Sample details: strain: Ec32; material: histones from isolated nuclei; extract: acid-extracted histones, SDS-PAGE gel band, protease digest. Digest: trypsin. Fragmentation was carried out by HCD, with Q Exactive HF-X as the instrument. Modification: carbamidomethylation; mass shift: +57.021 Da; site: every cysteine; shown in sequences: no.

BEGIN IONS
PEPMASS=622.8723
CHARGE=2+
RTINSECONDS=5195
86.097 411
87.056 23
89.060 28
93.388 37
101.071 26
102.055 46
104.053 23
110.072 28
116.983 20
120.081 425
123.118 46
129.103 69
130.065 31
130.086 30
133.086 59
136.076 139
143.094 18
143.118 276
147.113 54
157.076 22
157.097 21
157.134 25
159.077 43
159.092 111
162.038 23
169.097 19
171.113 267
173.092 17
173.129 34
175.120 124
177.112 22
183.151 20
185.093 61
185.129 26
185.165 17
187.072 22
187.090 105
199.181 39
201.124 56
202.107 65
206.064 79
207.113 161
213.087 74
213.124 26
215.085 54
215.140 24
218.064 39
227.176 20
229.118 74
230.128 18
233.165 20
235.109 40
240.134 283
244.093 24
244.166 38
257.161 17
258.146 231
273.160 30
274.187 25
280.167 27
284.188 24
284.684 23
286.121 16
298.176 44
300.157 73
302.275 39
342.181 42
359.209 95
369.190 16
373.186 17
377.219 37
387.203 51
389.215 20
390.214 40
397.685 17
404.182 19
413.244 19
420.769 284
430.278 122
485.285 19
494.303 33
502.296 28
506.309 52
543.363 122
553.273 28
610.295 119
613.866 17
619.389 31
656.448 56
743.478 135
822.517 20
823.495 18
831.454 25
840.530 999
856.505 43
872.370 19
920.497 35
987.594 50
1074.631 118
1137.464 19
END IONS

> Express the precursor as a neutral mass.
1243.730 Da; that is (m/z − 1.00728) times 2.

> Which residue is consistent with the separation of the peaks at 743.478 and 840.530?
Gap of 97.052 observed, consistent with residue mass 97.053 for proline (P).

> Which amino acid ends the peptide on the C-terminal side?
Arginine, written R.

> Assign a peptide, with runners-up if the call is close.
GLSFPSILGVVR (near certain, 99%)

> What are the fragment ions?
86.097	imm L/I
120.081	imm F
129.103	int(GV-CO)
143.118	a_2
157.097	int(GV)
171.113	b_2
173.129	int(LS-CO)
175.120	y_1
185.093	int(PS)
199.181	int(IL-CO)
201.124	int(LS)
207.113	int(SF-CO)
227.176	int(IL)
235.109	int(SF)
240.134	b_3-H2O
257.161	y_2-NH3
258.146	b_3
274.187	y_2
280.167	int(PSI-H2O)
298.176	int(PSI)
387.203	b_4-H2O
420.769	y_8^2
430.278	y_4
494.303	y_9^2
543.363	y_5
613.866	precursor-H2O^2
656.448	y_6
743.478	y_7
822.517	y_8-H2O
840.530	y_8
987.594	y_9
1074.631	y_10

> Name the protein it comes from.
Tubby C-terminal domain-containing protein (Esi_0039_0140, D7G017), residues 161 to 172.

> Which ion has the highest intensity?
m/z 840.530 represents y_8, namely the last 8 residues (PSILGVVR), charge 1+.

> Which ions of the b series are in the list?
b2 and b3.

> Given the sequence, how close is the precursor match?
The computed m/z is 622.8717; the error is therefore +1.0 ppm.